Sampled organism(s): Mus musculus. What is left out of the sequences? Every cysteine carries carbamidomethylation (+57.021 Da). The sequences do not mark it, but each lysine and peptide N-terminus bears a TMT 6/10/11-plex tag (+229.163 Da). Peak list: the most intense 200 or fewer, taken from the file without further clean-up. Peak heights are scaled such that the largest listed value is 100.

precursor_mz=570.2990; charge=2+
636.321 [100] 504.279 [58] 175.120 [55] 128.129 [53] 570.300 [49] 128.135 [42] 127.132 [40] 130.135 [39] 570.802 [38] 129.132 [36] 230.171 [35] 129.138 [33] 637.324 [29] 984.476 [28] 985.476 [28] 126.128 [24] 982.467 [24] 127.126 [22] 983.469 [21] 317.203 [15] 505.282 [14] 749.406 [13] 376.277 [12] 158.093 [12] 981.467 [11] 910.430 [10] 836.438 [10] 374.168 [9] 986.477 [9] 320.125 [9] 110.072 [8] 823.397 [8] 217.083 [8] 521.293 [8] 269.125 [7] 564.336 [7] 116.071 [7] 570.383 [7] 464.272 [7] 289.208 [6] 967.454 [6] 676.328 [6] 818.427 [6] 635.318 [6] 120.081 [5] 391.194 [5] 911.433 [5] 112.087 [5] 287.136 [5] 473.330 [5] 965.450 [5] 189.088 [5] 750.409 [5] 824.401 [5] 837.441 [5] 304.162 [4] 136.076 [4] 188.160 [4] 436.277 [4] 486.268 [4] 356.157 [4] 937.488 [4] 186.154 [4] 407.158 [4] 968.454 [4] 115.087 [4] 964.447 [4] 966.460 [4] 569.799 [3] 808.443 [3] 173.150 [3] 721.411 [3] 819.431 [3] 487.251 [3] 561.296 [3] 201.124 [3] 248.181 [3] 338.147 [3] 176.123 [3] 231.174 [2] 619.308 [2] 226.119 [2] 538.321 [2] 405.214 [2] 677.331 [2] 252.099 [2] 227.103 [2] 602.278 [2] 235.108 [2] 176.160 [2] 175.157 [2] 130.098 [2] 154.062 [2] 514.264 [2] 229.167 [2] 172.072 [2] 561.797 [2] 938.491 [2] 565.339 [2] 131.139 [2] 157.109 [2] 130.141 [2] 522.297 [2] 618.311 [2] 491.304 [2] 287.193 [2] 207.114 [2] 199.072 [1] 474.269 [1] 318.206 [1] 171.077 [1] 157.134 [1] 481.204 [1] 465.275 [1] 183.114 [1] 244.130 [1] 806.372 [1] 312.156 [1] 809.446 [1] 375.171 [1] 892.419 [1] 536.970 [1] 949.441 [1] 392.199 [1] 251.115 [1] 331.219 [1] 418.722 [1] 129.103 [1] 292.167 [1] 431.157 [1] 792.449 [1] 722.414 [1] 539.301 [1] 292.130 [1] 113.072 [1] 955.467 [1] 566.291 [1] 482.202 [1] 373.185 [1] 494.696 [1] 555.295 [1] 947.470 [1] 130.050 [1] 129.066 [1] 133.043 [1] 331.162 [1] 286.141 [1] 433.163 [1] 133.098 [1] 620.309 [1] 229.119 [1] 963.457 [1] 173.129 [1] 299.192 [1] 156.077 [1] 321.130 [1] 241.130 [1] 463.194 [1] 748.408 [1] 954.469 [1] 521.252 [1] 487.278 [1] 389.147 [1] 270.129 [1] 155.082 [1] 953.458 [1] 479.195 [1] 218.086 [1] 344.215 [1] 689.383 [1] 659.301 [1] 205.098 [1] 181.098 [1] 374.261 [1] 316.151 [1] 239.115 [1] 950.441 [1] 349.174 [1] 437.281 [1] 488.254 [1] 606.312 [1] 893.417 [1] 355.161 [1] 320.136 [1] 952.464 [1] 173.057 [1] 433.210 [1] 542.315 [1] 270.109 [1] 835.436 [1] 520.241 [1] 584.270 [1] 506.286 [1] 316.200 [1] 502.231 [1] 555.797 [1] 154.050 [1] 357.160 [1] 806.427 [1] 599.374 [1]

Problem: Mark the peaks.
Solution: y1 = 175.120, y2 = 304.162, y3 = 391.194, y4 = 504.279, y5 = 619.308, y6 = 676.328, y7 = 823.397, b1 = 317.203, b2 = 464.272, b3 = 521.293, b4 = 636.321, b5 = 749.406, b6 = 836.438, y1-H2O = 157.109, y1-NH3 = 158.093, y2-NH3 = 287.136, y3-H2O = 373.185, y3-NH3 = 374.168, y4-H2O = 486.268, y4-NH3 = 487.251, y4-NH3^2+ = 244.130, y5-NH3 = 602.278, y6-NH3 = 659.301, y7-NH3 = 806.372, b4-H2O = 618.311, b6-H2O = 818.427, b7-H2O = 947.470, a1 = 289.208, a2 = 436.277, a5 = 721.411, a6 = 808.443, parent-H2O^2+ = 561.296, parent^2+ = 570.300, internal GN[Deamidated] = 173.057, internal IS-CO = 173.129, internal IS-H2O = 183.114, internal SE-CO = 189.088, internal SE-H2O = 199.072, internal IS = 201.124, internal FG = 205.098, internal SE = 217.083, internal N[Deamidated]I = 229.119, internal GN[Deamidated]I = 286.141, internal N[Deamidated]IS = 316.151, internal FGN[Deamidated] = 320.125, internal FGN[Deamidated]I = 433.210, R-NH3 immonium = 112.087, F immonium = 120.081, intact tag = 230.171, reporter ion = 126.128, reporter ion = 127.126, reporter ion = 127.132, reporter ion = 128.129, reporter ion = 128.135, reporter ion = 129.132, reporter ion = 129.138, reporter ion = 130.135, reporter ion = 130.141, reporter ion = 131.139, y1 isotope = 176.123, internal SE isotope = 218.086, intact tag isotope = 231.174, b1 isotope = 318.206, internal FGN[Deamidated] isotope = 321.130, y3-NH3 isotope = 375.171, y3 isotope = 392.199, a2 isotope = 437.281, b2 isotope = 465.275, y4-H2O isotope = 487.278, y4-NH3 isotope = 488.254, y4 isotope = 505.282, y4 2nd isotope = 506.286, b3 isotope = 522.297, parent-H2O^2+ isotope = 561.797, parent^2+ isotope = 570.802, y5 isotope = 620.309, b4 isotope = 637.324, y6 isotope = 677.331, a5 isotope = 722.414, b5 isotope = 750.409, a6 isotope = 809.446, b6-H2O isotope = 819.431, y7 isotope = 824.401, b6 isotope = 837.441

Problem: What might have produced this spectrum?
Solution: SFGN[Deamidated]ISER (high)

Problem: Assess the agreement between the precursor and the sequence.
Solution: Theoretical m/z = 570.2983, thus error = +1.1 ppm.

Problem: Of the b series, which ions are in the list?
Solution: b1, b2, b3, b4, b5 and b6.